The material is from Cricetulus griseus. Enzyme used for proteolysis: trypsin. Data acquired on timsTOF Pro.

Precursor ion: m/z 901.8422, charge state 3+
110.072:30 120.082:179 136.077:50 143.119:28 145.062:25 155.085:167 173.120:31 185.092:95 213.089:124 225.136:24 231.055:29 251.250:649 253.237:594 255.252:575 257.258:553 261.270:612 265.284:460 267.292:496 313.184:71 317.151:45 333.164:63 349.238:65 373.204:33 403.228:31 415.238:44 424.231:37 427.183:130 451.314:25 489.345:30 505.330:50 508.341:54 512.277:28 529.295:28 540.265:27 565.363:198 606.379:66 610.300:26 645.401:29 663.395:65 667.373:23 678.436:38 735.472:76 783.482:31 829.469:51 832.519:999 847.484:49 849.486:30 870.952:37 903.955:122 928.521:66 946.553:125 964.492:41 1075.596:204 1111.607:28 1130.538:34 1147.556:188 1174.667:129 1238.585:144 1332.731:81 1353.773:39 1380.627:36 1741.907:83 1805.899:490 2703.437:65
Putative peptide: [TMTpro]-SITGPSVEVGTPDVDIPGLGGK[TMTpro]
Assignment confidence: almost certain
Modified residues: a TMTpro tag on the N-terminus and a TMTpro tag on K22; Molecular formula: C107[13C]14H201N25[15N]4O39; Monoisotopic mass: 2702.4988 Da; Cleavages seen: 13 of 21; Neutral mass: 2702.505 Da; Residues whose order the peaks leave open: S1-I2, P5-S6, G10-T11, P12-I16, G18-L19
Identified fragments: {"427.183": "internal PDVD", "451.314": "y1", "505.330": "b2", "508.341": "y2", "540.265": "internal PDVDI", "565.363": "y3", "606.379": "b3", "663.395": "b4", "735.472": "y5", "829.469": "b6-H2O", "832.519": "y6", "847.484": "b6", "946.553": "b7", "1075.596": "b8", "1174.667": "b9", "1332.731": "b11", "1353.773": "y11-H2O"}